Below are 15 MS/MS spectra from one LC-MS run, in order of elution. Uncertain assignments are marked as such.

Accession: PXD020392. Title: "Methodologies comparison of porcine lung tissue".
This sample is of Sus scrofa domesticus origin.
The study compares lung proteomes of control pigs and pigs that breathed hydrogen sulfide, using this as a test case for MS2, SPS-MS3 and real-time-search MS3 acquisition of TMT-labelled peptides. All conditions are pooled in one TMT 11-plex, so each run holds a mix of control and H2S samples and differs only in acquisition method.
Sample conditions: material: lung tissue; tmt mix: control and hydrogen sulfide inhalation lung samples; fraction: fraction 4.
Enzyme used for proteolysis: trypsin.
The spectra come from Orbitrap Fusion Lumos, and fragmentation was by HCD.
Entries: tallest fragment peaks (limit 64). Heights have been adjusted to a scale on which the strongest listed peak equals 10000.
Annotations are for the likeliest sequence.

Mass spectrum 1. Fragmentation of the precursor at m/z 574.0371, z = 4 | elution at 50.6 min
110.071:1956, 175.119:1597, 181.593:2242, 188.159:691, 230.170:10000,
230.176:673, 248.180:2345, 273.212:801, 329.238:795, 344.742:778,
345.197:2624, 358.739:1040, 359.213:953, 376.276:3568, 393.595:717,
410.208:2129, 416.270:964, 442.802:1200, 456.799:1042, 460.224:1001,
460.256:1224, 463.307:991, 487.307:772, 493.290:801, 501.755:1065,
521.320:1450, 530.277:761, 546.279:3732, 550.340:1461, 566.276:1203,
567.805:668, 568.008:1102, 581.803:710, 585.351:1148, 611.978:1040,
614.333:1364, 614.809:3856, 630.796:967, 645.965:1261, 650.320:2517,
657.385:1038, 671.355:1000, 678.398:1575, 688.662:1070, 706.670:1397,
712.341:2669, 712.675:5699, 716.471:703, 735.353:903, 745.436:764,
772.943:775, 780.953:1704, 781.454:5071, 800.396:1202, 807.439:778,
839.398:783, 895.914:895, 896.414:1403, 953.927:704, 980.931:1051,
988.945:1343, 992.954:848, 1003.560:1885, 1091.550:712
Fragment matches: 175.12 y1; 460.26 y5(2+); 1091.55 y7; 546.28 y7(2+); 614.81 y8(2+); 410.21 y8(3+); 329.24 b1; 416.27 b2; 735.35 b5; 706.67 b15(3+); 614.33 b4-64; 671.36 b5-64; 800.40 b6-64; 110.07 imm. H; 230.17 tag ion
Best hit: [TMT6plex]-VSM[Oxidation]N[Deamidated]GETVHGDEEK[TMT6plex]ER selected as M+1
Certainty: 25%

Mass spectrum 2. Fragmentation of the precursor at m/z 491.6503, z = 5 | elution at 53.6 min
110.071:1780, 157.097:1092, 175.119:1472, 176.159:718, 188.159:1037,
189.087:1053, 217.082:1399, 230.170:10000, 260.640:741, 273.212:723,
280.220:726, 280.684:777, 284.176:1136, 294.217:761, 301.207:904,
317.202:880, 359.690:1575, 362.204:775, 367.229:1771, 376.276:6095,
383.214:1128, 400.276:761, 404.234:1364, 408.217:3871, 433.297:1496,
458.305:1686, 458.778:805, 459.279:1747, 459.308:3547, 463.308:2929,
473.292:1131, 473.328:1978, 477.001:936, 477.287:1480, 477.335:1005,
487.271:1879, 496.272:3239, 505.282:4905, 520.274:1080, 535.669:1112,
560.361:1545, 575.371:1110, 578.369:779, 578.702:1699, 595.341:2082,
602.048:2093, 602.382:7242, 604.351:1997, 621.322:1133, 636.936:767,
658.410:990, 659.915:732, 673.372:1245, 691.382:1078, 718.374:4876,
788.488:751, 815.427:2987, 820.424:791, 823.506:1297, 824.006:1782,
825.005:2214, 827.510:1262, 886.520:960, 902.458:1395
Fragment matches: 376.28 y1; 463.31 y2; 560.36 y3; 280.68 y3(2+); 367.23 b1; 496.27 b2; 595.34 b3; 362.20 b4(2+); 110.07 imm. H; 230.17 tag ion
Best hit: [TMT6plex]-HEVQSNEDIHM[Oxidation]AEQPSK[TMT6plex] selected as M+1
Certainty: 55%

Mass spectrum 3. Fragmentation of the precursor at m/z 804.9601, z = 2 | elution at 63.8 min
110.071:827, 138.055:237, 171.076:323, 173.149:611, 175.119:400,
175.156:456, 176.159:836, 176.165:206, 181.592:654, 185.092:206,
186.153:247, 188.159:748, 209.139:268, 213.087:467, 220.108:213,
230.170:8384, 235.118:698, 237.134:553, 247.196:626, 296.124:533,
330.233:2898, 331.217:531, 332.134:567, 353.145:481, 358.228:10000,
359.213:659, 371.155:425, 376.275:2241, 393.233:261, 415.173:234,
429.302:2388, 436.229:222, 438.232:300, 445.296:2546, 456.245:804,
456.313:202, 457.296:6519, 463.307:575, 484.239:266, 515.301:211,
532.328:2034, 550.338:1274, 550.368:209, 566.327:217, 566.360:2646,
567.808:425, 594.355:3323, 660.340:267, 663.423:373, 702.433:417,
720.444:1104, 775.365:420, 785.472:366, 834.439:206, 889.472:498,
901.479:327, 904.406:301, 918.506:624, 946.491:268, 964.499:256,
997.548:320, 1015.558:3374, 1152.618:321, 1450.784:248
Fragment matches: 376.28 y1; 463.31 y2; 550.34 y3; 663.42 y4; 720.44 y5; 918.51 y7; 1015.56 y8; 1152.62 y9; 358.23 b1; 457.30 b2; 594.36 b3; 889.47 b6; 946.49 b7; 445.30 y2-18; 532.33 y3-18; 702.43 y5-18; 785.47 y6-18; 901.48 y7-17; 997.55 y8-18; 567.81 y9-18(2+); 436.23 b6-18(2+); 330.23 a1; 429.30 a2; 566.36 a3; 185.09 internal-PD-28; 209.14 internal-VH-28; 213.09 internal-PD; 235.12 internal-HP; 237.13 internal-VH; 296.12 internal-PDT[Dehydrated]; 353.15 internal-PDT[Dehydrated]G; 110.07 imm. H; 230.17 tag ion
Best hit: [TMT6plex]-QVHPDT[Dehydrated]GISSK[TMT6plex]
Certainty: 60%
Next best: [TMT6plex]-QVHPDTGIS[Dehydrated]SK[TMT6plex] (10%); [TMT6plex]-QVHPDTGISS[Dehydrated]K[TMT6plex] (10%); [TMT6plex]-QVHPD[Dehydrated]TGISSK[TMT6plex] (5%)
The fragments leave the site open.

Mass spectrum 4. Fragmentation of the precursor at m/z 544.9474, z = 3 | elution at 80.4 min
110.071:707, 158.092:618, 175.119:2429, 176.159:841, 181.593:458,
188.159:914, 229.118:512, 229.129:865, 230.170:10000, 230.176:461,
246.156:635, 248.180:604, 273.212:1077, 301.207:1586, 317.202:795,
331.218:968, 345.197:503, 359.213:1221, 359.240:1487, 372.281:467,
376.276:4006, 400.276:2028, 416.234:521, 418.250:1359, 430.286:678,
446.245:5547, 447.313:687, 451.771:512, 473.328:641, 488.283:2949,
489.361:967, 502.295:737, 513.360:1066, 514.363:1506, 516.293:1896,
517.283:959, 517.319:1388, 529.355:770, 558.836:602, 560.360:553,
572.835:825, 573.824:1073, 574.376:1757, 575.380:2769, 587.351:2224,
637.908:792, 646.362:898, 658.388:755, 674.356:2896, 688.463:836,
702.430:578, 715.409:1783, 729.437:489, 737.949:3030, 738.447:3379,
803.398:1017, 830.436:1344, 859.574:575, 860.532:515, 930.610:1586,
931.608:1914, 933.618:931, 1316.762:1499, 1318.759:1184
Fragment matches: 175.12 y1; 246.16 y2; 359.24 y3; 488.28 y4; 587.35 y5; 658.39 y6; 715.41 y7; 830.44 y8; 317.20 b1; 446.25 b2; 674.36 b4; 803.40 b5; 158.09 y1-17; 229.13 y2-17; 418.25 a2; 517.32 a3; 646.36 a4; 230.17 tag ion
Best hit: [TMT6plex]-SEVEEN[Deamidated]GAVEIAR
Certainty: 99%
Mods: a TMT 6/10/11-plex tag on the N-terminus and deamidation on N6; Elemental formula: C65[13C]4H114N17[15N]O27

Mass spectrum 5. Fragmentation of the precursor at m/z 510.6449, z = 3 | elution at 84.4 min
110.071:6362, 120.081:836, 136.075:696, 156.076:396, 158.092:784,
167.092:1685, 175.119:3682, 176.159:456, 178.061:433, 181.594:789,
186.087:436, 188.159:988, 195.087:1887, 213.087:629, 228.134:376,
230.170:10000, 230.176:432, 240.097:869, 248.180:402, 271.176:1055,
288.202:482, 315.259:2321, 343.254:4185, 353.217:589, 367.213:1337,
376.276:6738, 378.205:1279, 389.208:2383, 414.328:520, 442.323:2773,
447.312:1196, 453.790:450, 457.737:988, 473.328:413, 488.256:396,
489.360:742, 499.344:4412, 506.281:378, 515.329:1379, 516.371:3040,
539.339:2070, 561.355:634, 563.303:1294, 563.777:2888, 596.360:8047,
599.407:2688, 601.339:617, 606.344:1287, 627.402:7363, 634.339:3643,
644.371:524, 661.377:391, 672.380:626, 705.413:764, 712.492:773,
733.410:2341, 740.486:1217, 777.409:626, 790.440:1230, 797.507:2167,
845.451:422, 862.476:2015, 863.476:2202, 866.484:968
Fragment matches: 376.28 y1; 539.34 y2; 596.36 y3; 367.21 y4(2+); 790.44 y5; 343.25 b1; 442.32 b2; 499.34 b3; 627.40 b4; 740.49 b5; 797.51 b6; 315.26 a1; 414.33 a2; 599.41 a4; 712.49 a5; 158.09 internal-GQ-28; 167.09 internal-GH-28; 186.09 internal-GQ; 195.09 internal-GH; 110.07 imm. H; 136.08 imm. Y; 230.17 tag ion
Best hit: [TMT6plex]-IVGQIGHGYK[TMT6plex]
Certainty: 99%
Mods: a TMT 6/10/11-plex tag on the N-terminus and a TMT 6/10/11-plex tag on K10; Elemental formula: C65[13C]8H118N16[15N]2O17

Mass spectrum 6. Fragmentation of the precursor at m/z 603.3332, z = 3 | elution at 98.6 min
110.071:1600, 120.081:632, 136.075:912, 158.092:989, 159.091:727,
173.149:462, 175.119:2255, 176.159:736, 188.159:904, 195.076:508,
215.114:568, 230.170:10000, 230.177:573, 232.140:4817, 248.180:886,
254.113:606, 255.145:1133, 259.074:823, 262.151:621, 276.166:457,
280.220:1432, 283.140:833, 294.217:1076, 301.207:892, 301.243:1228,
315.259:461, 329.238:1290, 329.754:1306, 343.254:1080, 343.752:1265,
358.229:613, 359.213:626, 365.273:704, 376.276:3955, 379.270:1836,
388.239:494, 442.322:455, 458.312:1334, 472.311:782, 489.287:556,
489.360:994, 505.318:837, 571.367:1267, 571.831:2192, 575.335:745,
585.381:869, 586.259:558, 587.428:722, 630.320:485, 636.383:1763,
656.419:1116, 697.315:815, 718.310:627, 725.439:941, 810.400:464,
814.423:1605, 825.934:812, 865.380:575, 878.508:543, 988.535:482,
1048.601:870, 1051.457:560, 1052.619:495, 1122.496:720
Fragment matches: 175.12 y1; 232.14 y2; 718.31 y6; 865.38 y7; 1051.46 y8; 1122.50 y9; 587.43 b1; 294.22 b1(2+); 343.75 b2(2+); 379.27 b3(2+); 472.31 b4(2+); 158.09 y1-17; 215.11 y2-17; 586.26 y5-17; 120.08 imm. F; 159.09 imm. W; 230.17 tag ion
Best hit: [TMT6plex]-K[TMT6plex]VAWFDQQN[Deamidated]GR
Certainty: 99%
Mods: a TMT 6/10/11-plex tag on the N-terminus, a TMT 6/10/11-plex tag on K1 and deamidation on N9; Elemental formula: C76[13C]8H128N20[15N]2O22

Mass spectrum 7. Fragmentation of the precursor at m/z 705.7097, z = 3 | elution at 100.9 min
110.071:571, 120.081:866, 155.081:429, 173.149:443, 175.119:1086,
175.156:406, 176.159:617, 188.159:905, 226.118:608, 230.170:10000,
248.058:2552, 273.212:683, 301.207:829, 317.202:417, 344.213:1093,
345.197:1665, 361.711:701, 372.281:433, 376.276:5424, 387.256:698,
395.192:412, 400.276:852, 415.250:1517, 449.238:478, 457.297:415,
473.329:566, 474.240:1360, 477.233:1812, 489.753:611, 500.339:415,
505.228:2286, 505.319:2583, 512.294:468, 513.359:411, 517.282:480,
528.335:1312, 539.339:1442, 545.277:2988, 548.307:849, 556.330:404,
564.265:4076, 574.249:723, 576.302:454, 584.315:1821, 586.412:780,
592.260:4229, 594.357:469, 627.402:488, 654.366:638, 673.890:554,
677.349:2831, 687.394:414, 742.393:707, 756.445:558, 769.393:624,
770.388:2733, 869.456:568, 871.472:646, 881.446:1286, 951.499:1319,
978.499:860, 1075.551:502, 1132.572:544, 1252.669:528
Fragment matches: 175.12 y1; 584.32 y6; 881.45 y9; 978.50 y10; 489.75 y10(2+); 1075.55 y11; 1132.57 y12; 345.20 b1; 474.24 b2; 545.28 b3; 770.39 b5; 869.46 b6; 317.20 a1; 517.28 a3; 742.39 a5; 226.12 internal-PAG; 395.19 internal-PPAE; 230.17 tag ion
Best hit: [TMT6plex]-DEAPQVLGPPPAEPAGPSR selected as M+1
Certainty: 99%
Mods: a TMT 6/10/11-plex tag on the N-terminus; Elemental formula: C90[13C]4H149N24[15N]O30

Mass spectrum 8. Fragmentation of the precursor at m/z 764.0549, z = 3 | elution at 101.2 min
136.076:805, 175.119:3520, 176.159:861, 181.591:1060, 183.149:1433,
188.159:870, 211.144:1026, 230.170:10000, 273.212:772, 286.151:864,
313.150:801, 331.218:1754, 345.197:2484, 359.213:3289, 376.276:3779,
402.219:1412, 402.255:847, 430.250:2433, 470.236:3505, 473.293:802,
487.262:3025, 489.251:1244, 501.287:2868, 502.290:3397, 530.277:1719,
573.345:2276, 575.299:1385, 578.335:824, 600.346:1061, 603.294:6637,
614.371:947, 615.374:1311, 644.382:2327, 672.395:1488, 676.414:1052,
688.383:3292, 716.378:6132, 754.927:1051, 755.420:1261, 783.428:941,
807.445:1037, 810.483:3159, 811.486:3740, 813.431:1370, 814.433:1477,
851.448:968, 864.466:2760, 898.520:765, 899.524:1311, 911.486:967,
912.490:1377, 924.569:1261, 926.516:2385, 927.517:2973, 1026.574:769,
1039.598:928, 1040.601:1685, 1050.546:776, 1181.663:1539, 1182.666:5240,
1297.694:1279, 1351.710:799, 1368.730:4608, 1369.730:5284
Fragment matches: 175.12 y1; 573.35 b3; 644.38 b4; 807.45 b5; 864.47 b6; 851.45 y9-64; 1050.55 y12-64; 136.08 imm. Y; 230.17 tag ion
Best hit: [TMT6plex]-LTEAYGVPDAGAGSM[Oxidation]HAALGR selected as M+1
Certainty: 35%

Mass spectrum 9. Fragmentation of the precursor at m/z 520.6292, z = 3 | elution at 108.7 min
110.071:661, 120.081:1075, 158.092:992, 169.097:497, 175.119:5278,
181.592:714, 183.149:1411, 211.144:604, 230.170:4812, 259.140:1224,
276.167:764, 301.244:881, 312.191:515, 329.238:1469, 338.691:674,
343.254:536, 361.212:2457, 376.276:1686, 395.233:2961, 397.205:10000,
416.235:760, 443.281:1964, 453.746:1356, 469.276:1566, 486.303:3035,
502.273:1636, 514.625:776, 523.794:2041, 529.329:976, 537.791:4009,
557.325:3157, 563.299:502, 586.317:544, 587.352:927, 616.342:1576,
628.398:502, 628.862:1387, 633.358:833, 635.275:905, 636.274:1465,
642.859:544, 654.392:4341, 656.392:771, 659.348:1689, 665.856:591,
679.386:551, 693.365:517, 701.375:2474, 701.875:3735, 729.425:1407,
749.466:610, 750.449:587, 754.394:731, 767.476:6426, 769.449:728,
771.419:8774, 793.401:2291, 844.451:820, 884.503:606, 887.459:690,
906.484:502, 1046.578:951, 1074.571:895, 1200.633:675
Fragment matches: 175.12 y1; 276.17 y2; 486.30 y4; 654.39 y6; 767.48 y7; 329.24 b1; 443.28 b2; 557.33 b3; 656.39 b4; 793.40 b5; 906.48 b6; 1074.57 b8; 158.09 y1-17; 259.14 y2-17; 469.28 y4-17; 749.47 y7-18; 750.45 y7-17; 887.46 y8-17; 301.24 a1; 529.33 a3; 628.40 a4; 1046.58 a8; 514.63 precursor-18(3+); 312.19 internal-PIT; 230.17 tag ion
Best hit: [TMT6plex]-VNNVDLPAPITR, carrying a sodium ion in place of a proton (+21.982 Da) at an undetermined site
Certainty: 90%

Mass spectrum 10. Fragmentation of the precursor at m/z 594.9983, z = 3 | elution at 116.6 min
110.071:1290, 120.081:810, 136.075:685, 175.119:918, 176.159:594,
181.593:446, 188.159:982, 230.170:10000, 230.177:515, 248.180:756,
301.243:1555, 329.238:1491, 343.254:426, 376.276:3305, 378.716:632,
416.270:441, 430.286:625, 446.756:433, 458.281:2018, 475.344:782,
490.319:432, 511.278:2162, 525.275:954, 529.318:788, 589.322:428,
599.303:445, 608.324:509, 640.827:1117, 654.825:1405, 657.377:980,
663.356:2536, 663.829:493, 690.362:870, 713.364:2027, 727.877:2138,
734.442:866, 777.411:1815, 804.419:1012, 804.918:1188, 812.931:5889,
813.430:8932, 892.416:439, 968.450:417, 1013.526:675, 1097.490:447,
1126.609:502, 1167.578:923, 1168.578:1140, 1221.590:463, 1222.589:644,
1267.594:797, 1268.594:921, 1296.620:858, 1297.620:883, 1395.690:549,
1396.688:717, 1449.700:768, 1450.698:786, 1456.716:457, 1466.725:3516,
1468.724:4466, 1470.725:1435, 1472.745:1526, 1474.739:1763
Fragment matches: 376.28 y1; 475.34 y2; 734.44 y4; 1013.53 y6; 1126.61 y7; 663.36 y9(2+); 727.88 y10(2+); 329.24 b1; 458.28 b2; 529.32 b3; 657.38 b4; 301.24 a1; 430.29 a2; 589.32 precursor-17(3+); 230.17 tag ion
Best hit: [TMT6plex]-VEAQLQEMQVK[TMT6plex] with a sodium ion in place of a proton (+21.982 Da); the site is not settled
Certainty: 90%

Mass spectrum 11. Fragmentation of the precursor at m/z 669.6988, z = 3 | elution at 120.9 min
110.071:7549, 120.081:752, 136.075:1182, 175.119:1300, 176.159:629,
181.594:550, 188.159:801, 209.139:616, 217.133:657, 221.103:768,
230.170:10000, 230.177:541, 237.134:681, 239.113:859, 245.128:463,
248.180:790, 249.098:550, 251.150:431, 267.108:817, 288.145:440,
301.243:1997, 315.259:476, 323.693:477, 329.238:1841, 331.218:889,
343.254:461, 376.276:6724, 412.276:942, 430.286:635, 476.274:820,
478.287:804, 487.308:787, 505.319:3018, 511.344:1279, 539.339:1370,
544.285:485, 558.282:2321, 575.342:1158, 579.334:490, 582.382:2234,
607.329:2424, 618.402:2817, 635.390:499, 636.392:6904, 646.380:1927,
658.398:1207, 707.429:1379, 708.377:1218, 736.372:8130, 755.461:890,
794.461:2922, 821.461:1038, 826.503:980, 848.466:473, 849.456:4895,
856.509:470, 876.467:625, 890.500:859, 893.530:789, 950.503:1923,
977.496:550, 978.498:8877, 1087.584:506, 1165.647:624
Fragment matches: 376.28 y1; 505.32 y2; 618.40 y3; 755.46 y4; 856.51 y5; 329.24 b1; 476.27 b2; 575.34 b3; 646.38 b4; 890.50 b6; 487.31 y2-18; 412.28 b2-64; 511.34 b3-64; 582.38 b4-64; 826.50 b6-64; 301.24 a1; 110.07 imm. H; 120.08 imm. F; 230.17 tag ion
Best hit: [TMT6plex]-VM[Oxidation]VAPFMETHLEK[TMT6plex] selected as M+1
Certainty: 99%
Mods: a TMT 6/10/11-plex tag on the N-terminus, oxidation on M2 and a TMT 6/10/11-plex tag on K13; Elemental formula: C85[13C]8H150N18[15N]2O24S2

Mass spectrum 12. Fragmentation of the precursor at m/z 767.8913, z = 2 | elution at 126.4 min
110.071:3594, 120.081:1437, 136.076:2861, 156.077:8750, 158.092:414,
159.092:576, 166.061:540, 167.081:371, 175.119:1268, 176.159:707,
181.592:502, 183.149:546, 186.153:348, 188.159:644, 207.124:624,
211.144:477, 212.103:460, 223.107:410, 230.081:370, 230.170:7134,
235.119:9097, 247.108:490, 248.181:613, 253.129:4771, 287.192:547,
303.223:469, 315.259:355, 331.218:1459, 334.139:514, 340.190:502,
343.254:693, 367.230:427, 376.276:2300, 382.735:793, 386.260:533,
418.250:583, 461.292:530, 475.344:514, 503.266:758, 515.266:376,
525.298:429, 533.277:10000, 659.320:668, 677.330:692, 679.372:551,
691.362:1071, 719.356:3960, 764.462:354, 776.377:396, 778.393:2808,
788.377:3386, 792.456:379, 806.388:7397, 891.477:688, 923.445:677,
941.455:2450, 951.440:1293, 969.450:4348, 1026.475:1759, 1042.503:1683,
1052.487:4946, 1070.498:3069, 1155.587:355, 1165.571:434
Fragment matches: 156.08 y1; 253.13 y2; 331.22 b1; 418.25 b2; 533.28 b3; 719.36 b4; 806.39 b5; 969.45 b6; 1070.50 b7; 235.12 y2-18; 515.27 b3-18; 788.38 b5-18; 951.44 b6-18; 1052.49 b7-18; 1165.57 b8-18; 303.22 a1; 691.36 a4; 778.39 a5; 941.46 a6; 1042.50 a7; 110.07 imm. H; 136.08 imm. Y; 159.09 imm. W; 230.17 tag ion
Best hit: [TMT6plex]-TSDWSYTIVPH
Certainty: 99%
Mods: a TMT 6/10/11-plex tag on the N-terminus; Elemental formula: C68[13C]4H104N15[15N]O21

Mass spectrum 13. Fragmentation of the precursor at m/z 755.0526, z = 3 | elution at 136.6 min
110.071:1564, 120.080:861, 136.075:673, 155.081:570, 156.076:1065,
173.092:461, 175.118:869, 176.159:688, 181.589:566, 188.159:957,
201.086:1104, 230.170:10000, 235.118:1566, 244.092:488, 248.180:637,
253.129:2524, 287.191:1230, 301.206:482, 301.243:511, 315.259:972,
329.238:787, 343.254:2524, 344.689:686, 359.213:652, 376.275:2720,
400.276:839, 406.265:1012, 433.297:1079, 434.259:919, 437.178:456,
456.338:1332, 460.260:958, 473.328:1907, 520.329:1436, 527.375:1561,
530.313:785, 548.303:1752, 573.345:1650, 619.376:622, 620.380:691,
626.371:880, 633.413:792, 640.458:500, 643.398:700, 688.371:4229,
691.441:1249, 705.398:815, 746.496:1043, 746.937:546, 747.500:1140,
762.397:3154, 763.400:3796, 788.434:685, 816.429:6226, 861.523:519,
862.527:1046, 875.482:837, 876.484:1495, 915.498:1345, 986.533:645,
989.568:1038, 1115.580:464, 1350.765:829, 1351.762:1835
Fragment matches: 156.08 y1; 253.13 y2; 359.21 b1; 460.26 b2; 573.35 b3; 688.37 b4; 816.43 b5; 915.50 b6; 986.53 b7; 1115.58 b8; 235.12 y2-18; 788.43 a5; 244.09 internal-EGG; 110.07 imm. H; 230.17 tag ion
Best hit: [TMT6plex]-ETLDQVAEAEGGGPGLGSLPH
Certainty: 99%
Mods: a TMT 6/10/11-plex tag on the N-terminus; Elemental formula: C94[13C]4H156N25[15N]O35

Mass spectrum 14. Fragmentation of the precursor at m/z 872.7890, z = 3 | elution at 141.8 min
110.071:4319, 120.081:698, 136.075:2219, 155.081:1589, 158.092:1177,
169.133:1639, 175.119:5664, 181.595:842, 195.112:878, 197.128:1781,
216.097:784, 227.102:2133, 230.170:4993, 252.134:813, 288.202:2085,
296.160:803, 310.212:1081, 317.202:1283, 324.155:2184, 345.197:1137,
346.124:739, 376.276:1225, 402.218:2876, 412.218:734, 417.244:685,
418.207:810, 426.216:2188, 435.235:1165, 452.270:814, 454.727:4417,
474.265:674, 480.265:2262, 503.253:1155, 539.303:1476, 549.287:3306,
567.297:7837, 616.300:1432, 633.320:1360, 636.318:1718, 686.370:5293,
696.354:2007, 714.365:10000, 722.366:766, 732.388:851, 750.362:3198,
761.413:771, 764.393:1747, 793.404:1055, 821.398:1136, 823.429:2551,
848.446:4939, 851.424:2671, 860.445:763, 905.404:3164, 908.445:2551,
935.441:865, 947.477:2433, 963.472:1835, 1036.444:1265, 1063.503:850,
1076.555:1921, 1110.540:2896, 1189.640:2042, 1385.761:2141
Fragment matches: 175.12 y1; 474.27 y4; 761.41 y7; 848.45 y8; 963.47 y9; 1076.56 y10; 1189.64 y11; 1385.76 y13; 317.20 b1; 480.27 b2; 567.30 b3; 714.37 b4; 851.42 b5; 426.22 b5(2+); 908.45 b6; 454.73 b6(2+); 503.25 b7(2+); 616.30 b9(2+); 158.09 y1-17; 549.29 b3-18; 696.35 b4-18; 452.27 a2; 539.30 a3; 686.37 a4; 823.43 a5; 155.08 internal-GP; 169.13 internal-PV-28; 195.11 internal-PP; 197.13 internal-PV; 227.10 internal-PE; 252.13 internal-GPP; 310.21 internal-PVL; 324.16 internal-PPE; 110.07 imm. H; 120.08 imm. F; 136.08 imm. Y; 230.17 tag ion
Best hit: [TMT6plex]-SYSFHGPPEPVLLDSSSILADR
Certainty: 99%
Mods: a TMT 6/10/11-plex tag on the N-terminus; Elemental formula: C115[13C]4H183N28[15N]O37

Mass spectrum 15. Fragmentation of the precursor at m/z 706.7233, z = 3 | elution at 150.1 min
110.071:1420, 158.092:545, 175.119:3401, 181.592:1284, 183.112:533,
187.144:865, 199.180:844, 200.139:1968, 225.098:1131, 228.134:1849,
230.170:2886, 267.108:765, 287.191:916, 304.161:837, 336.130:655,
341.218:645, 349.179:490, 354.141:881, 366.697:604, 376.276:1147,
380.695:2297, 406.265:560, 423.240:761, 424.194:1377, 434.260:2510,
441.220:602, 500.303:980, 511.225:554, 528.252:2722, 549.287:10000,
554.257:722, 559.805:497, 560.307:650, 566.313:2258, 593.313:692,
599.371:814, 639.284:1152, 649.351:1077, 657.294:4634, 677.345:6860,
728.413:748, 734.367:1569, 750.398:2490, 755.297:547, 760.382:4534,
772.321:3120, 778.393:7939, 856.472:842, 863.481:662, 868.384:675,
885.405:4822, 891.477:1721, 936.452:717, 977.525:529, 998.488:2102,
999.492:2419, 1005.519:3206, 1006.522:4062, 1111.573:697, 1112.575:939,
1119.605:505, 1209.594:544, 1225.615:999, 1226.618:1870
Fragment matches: 175.12 y1; 936.45 y8; 500.30 b3; 599.37 b4; 728.41 b5; 856.47 b6; 158.09 y1-17; 181.59 y3-17(2+); 230.17 tag ion
Best hit: [TMT6plex]-AAQVEQVLLTEQAQFGR selected as M+1
Certainty: 45%